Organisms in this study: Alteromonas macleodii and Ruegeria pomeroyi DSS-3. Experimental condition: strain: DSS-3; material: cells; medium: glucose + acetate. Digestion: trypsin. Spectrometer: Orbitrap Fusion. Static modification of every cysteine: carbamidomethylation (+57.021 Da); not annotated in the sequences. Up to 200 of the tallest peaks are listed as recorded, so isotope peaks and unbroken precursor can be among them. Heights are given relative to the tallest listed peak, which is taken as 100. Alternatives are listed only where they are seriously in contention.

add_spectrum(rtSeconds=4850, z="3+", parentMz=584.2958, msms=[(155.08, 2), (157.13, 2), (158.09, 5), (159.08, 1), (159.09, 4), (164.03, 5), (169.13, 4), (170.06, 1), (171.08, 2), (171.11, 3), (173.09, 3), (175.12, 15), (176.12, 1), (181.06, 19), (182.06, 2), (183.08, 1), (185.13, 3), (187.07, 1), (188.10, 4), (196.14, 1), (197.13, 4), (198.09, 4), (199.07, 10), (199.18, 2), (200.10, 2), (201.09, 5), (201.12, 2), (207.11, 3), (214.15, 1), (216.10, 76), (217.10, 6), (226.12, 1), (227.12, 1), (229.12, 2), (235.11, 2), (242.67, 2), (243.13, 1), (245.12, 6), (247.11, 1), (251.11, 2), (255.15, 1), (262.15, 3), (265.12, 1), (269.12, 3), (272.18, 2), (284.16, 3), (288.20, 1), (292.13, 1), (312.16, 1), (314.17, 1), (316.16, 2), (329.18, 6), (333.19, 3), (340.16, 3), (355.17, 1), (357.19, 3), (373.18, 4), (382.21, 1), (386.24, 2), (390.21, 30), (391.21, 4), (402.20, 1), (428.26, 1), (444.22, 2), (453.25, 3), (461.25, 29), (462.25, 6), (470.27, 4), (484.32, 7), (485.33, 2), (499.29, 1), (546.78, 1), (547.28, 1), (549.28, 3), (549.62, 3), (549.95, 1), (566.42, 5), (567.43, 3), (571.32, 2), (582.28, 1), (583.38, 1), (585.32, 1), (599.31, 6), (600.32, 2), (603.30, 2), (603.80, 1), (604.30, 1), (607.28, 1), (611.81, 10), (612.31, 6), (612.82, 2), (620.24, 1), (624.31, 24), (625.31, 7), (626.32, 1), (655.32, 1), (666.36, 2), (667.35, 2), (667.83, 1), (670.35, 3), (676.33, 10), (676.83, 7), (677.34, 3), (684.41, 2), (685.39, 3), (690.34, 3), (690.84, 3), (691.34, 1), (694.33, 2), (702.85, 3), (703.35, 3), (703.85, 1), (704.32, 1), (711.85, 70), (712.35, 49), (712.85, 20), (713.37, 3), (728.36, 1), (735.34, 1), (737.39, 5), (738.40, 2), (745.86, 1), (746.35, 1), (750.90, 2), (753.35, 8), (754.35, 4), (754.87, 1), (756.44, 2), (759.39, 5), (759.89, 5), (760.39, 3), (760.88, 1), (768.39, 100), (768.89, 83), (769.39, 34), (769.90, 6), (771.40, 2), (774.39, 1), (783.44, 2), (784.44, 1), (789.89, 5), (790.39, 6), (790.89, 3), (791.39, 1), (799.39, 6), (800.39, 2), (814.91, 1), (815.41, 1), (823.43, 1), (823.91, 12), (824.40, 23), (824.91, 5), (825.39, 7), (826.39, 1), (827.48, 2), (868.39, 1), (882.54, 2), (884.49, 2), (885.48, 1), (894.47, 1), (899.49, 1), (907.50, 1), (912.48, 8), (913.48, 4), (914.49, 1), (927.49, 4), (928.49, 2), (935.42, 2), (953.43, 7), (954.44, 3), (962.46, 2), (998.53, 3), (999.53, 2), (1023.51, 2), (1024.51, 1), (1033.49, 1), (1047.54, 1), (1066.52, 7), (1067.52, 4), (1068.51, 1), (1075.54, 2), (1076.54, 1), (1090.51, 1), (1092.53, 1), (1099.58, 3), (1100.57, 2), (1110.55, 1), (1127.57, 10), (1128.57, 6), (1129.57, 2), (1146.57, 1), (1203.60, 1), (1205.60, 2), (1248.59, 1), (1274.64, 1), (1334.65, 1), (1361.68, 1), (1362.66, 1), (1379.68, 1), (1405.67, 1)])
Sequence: SQIAERLEAEYAGASR (0.99)
Modifications: none
Formula: C73H119N23O27
Theoretical neutral mass: 1749.8646 Da
Share of listed intensity explained: 74%
Bond coverage: 14 of 15
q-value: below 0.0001
Protein: Trigger factor (tig, Q5LR43)
Location: 270-285
Precursor neutral mass: 1749.866 Da
Residues the ladder does not order: S1-Q2
Fragment assignments: 157.13 int. IA-CO, 158.09 y1-NH3, 159.08 int. AS, 173.09 int. AE-CO, 175.12 y1, 176.12 y1 iso1, 183.08 int. AE-H2O, 185.13 int. IA, 188.10 a2, 198.09 b2-H2O, 199.07 b2-NH3, 200.10 int. AGA, 201.09 int. AE, 207.11 int. YA-CO, 216.10 b2, 217.10 b2 iso1, 235.11 int. YA, 243.13 int. LE, 245.12 y2-NH3, 262.15 y2, 292.13 int. YAG, 312.16 b3-NH3, 314.17 int. IAE, 316.16 y3-NH3, 329.18 b3, 333.19 y3, 357.19 int. AER, 373.18 y4-NH3, 382.21 b4-H2O, 390.21 y4, 391.21 y4 iso1, 444.22 y5-NH3, 461.25 y5, 462.25 y5 iso1, 470.27 int. IAER, 603.30 y11-NH3²⁺, 603.80 y11-NH3²⁺ iso1, 604.30 y11-NH3²⁺ iso2, 611.81 y11²⁺, 612.31 y11²⁺ iso1, 612.82 y11²⁺ iso2, 624.31 y6, 625.31 y6 iso1, 626.32 y6 iso2, 667.35 b6-H2O, 667.83 y12-NH3²⁺, 676.33 y12²⁺, 676.83 y12²⁺ iso1, 677.34 y12²⁺ iso2, 702.85 y13-H2O²⁺, 703.35 y13-H2O²⁺ iso1, 703.85 y13-H2O²⁺ iso2, 711.85 y13²⁺, 712.35 y13²⁺ iso1, 712.85 y13²⁺ iso2, 735.34 y7-H2O, 753.35 y7, 754.35 y7 iso1, 759.39 y14-H2O²⁺, 759.89 y14-H2O²⁺ iso1, 760.39 y14-H2O²⁺ iso2, 760.88 y14-H2O²⁺ iso3, 768.39 y14²⁺, 768.89 y14²⁺ iso1, 769.39 y14²⁺ iso2, 769.90 y14²⁺ iso3, 823.91 y15-NH3²⁺, 899.49 a8, 927.49 b8, 928.49 b8 iso1, 935.42 y9-H2O, 953.43 y9, 954.44 y9 iso1, 998.53 b9, 999.53 b9 iso1, 1066.52 y10, 1067.52 y10 iso1, 1099.58 a10, 1100.57 a10 iso1, 1110.55 b10-NH3, 1127.57 b10, 1128.57 b10 iso1, 1129.57 b10 iso2, 1205.60 y11-NH3, 1361.68 b12, 1405.67 y13-NH3